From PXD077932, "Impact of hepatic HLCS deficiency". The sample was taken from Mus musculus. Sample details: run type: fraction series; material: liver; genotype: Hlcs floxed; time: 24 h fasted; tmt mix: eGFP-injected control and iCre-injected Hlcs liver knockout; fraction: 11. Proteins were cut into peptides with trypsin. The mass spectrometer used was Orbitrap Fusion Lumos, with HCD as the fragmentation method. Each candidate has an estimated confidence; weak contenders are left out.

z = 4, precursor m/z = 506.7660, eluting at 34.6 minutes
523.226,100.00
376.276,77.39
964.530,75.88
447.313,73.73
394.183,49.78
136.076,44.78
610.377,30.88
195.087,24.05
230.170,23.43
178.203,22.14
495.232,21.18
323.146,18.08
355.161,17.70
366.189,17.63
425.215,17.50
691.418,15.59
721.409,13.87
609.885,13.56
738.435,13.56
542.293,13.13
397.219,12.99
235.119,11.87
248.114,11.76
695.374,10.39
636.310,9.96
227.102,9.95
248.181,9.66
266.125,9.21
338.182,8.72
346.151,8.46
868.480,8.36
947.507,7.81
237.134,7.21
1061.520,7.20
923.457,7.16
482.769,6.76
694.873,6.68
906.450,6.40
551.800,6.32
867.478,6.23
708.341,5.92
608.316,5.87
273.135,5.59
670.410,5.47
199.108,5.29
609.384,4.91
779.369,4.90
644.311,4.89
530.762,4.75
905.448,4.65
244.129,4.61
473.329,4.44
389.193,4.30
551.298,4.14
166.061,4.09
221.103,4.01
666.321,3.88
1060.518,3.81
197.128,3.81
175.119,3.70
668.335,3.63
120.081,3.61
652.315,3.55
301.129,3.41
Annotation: b6 at 523.23; y1 at 376.28; y6 at 964.53; y2 at 447.31; b5 at 394.18; Imm-Y at 136.08; y3 at 610.38; b2 at 195.09; whole tag at 230.17; a6 at 495.23; b4 at 323.15; internal PEQ at 355.16; a5 at 366.19; internal STVH at 425.22; y4-NH3 at 721.41; y4 at 738.44; y7-H2O++ at 542.29; internal HP at 235.12; b3-H2O at 248.11; y10++ 13C at 695.37; b7 at 636.31; internal PE at 227.10; b3 at 266.13; internal TVH at 338.18; y6-NH3 at 947.51; internal VH at 237.13; b10 at 923.46; y6++ at 482.77; y10++ at 694.87; y5 at 867.48; a7 at 608.32; internal PE-CO at 199.11; b11++ at 530.76; b10-H2O at 905.45; y7++ at 551.30; b11 at 1060.52
Candidate sequences:
1) HGAGAEISTVHPEQYAK(tmt) (confidence 99%)
Elemental formula: C86[13C]4H139N24[15N]O28 | Mass error: +1.1 ppm | Intensity explained: 80% | Cleavages seen: 13 of 16 | Precursor neutral mass: 2023.035 Da | Order not shown by the fragments: H1-G2, S8-V10